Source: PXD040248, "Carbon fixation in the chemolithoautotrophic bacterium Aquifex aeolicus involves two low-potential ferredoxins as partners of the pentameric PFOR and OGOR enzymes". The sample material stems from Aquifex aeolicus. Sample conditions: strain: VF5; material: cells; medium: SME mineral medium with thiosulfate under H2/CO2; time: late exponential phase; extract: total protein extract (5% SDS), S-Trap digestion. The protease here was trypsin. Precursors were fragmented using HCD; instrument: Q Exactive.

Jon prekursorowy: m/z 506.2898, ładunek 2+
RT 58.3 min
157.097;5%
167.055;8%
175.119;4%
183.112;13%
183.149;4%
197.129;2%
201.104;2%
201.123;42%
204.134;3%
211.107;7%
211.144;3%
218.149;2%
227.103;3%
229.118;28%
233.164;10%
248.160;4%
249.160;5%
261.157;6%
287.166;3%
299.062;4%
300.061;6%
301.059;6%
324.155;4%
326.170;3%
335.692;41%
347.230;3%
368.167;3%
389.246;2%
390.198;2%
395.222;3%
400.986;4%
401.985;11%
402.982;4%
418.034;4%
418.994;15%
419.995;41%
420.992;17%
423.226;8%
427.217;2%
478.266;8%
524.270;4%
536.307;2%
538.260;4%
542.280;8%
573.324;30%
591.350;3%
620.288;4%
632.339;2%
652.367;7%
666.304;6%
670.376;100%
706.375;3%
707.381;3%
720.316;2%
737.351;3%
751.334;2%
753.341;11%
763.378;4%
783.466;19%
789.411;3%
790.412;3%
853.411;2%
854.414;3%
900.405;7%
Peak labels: {"248.16": "y2", "347.23": "y3", "573.32": "y5", "287.17": "y5++", "670.38": "y6", "335.69": "y6++", "783.47": "y7", "229.12": "b2", "536.31": "b5", "652.37": "y6-H2O", "211.11": "b2-H2O", "201.12": "a2", "183.15": "int. LP-CO", "211.14": "int. LP", "227.10": "int. PE", "324.16": "int. PPE", "326.17": "int. PEV", "423.23": "int. PPEV", "427.22": "int. PEVT", "524.27": "int. PPEVT"}
Interpretation: EVLPPEVTK
ID confidence: 99%
Mods: none
Molecular formula: C46H78N10O15
Theoretical neutral mass: 1010.5648 Da
Precursor error: +0.2 ppm
From protein: Transketolase (tkt, O67642)
Position in protein: 623-631
Observed mass: 1010.565 Da
Residues the ladder does not order: E1-V2, T8-K9